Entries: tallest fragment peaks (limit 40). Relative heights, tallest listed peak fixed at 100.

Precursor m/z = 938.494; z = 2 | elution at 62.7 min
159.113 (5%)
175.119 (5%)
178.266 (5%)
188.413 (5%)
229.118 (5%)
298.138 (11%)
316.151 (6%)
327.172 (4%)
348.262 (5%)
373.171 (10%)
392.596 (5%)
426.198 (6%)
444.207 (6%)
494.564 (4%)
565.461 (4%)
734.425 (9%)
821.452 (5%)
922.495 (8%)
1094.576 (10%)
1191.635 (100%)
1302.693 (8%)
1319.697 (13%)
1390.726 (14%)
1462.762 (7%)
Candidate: IDSVAAQPTATSPVVYTR 99%
Monoisotopic mass: 1874.9738 Da | Bonds covered: 10 of 17 | From protein: Nuclear pore complex protein Nup153 (NUP153, P49790) | Residues: 622-639 | Measured neutral mass: 1874.973 Da | Order taken from the database: I1-D2, V4-A5, T9-A10, P13-T17
Identified fragments:
159.113 (5%) [none]
175.119 (5%) [y1]
178.266 (5%) [none]
188.413 (5%) [none]
229.118 (5%) [b2]
298.138 (11%) [b3-H2O]
316.151 (6%) [b3]
327.172 (4%) [none]
348.262 (5%) [none]
373.171 (10%) [internal-DSVA]
392.596 (5%) [none]
426.198 (6%) [none]
444.207 (6%) [none]
494.564 (4%) [none]
565.461 (4%) [none]
734.425 (9%) [y6]
821.452 (5%) [y7]
922.495 (8%) [y8]
1094.576 (10%) [y10]
1191.635 (100%) [y11]
1302.693 (8%) [none]
1319.697 (13%) [y12]
1390.726 (14%) [y13]
1462.762 (7%) [none]

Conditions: The sample is from Homo sapiens. Experimental condition: strain: OSU-CLL; material: cells; treatment: alkyne-tagged analog 19; time: 2 h; extract: click-chemistry biotin azide streptavidin pull-down, tryptic digest. Digestion: trypsin. Fragmentation: HCD; instrument: Orbitrap Fusion Lumos.